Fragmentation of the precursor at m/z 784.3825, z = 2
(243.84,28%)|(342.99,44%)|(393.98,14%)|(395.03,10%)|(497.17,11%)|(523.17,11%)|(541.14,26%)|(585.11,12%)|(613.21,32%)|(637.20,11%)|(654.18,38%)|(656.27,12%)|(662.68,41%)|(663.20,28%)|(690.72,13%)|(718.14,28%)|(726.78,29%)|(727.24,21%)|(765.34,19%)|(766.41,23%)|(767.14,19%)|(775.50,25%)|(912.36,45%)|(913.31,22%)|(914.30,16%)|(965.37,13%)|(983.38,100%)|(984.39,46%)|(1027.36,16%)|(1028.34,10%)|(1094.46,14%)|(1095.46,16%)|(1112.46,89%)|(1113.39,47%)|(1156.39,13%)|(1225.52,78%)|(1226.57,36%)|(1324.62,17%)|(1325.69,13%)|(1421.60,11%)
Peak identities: y4 = 541.14, y5 +L = 654.18, y7 +EE = 912.36, y8 +A = 983.38, y9 +E = 1112.46, y10 +L = 1225.52, y10 2+ = 613.21, y11 +V = 1324.62, y11 2+ = 662.68, y12 2+ +Q = 726.78, b3 +DQV = 342.99, b5 +LE = 585.11, b6 +A = 656.27, b9 +EEL = 1027.36, b10 +E = 1156.39, b12 +QH = 1421.60, y4-H2O = 523.17, y5-NH3 = 637.20, y6-H2O = 765.34, y8-H2O = 965.37, y9-H2O = 1094.46, y9-NH3 = 1095.46, precursor-H2O 2+ = 775.50, y7 iso1 = 913.31, y8 iso1 = 984.39, b9 iso1 = 1028.34, y9 iso1 = 1113.39, y10 iso1 = 1226.57, y11 iso1 = 1325.69
Sequences that fit:
* DQVLEAEELEQHK	0.99
Chemical formula: C66H106N18O26 | Precursor mass error: -1.4 ppm | Bonds covered: 10 of 12 | Residues the ladder does not order: Q11-H12

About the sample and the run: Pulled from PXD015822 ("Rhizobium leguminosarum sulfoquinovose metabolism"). Organism(s): Rhizobium cf. leguminosarum. Sample details: material: whole cell lysate; treatment: sulfoquinovose. Proteolytic enzyme: trypsin. The mass spectrometer used was LTQ Orbitrap Elite, with CID as the fragmentation method. The fragment scans are low resolution (about ±0.5 m/z).